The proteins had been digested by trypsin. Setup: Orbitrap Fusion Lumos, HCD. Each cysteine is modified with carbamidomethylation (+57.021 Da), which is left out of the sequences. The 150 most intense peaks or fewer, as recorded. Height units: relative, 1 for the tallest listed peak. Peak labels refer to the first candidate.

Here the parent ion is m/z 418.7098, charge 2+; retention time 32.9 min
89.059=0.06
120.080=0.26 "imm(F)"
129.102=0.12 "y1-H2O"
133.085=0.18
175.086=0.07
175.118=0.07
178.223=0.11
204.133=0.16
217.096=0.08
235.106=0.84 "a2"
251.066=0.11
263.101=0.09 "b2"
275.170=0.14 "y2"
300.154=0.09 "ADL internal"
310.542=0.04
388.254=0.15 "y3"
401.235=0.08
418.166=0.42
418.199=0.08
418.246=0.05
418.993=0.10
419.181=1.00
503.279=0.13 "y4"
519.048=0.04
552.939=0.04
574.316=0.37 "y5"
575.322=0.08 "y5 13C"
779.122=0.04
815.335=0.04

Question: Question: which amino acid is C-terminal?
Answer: Lysine (K).

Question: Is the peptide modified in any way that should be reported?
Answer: No, there is none to report.

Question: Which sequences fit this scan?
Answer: DFADLQK (prob. 0.98)

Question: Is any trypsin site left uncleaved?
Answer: Zero.

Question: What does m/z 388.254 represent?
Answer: The ion observed at m/z 388.254 is y3. It represents the last 3 residues (LQK), charge 1+.

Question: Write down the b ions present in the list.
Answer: b2.